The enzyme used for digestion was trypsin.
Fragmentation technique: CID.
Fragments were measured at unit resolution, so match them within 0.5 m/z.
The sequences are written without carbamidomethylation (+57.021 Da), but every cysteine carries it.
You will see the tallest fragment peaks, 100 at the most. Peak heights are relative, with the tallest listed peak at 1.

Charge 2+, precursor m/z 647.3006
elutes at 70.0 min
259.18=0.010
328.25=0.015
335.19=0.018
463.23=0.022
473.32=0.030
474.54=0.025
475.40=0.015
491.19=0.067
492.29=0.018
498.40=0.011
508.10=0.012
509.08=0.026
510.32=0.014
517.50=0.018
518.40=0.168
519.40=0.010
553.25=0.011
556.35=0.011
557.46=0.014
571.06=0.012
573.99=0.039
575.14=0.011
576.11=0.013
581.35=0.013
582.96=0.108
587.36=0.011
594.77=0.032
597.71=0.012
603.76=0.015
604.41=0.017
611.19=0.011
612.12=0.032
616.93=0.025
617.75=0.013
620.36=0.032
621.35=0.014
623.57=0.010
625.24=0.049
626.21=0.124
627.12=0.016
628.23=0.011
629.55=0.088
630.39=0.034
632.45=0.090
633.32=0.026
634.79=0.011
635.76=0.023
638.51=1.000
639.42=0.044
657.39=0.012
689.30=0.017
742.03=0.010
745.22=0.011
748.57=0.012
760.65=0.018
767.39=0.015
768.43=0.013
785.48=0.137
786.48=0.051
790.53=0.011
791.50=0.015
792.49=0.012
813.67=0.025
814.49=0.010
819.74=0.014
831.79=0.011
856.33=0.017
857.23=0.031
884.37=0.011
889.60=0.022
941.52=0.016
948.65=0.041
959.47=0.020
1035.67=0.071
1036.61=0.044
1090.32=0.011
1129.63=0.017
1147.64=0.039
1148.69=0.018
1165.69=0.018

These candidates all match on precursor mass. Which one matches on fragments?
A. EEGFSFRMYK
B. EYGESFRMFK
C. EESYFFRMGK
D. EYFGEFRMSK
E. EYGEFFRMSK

EESYFFRMGK, candidate C. Matching the b and y ions to the spectrum gives 10 for A, 4 for B, 15 for C, 4 for D and 4 for E.

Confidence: 99%
Peak identities:
| m/z | ion |
|---|---|
| 473.32 | y4-H2O |
| 491.19 | b4-H2O |
| 492.29 | b4-H2O isotope |
| 518.40 | y8++ |
| 573.99 | y9-H2O++ |
| 582.96 | y9++ |
| 785.48 | y6 or b6-H2O |
| 948.65 | y7 |
| 1035.67 | y8 |
| 1036.61 | y8 isotope |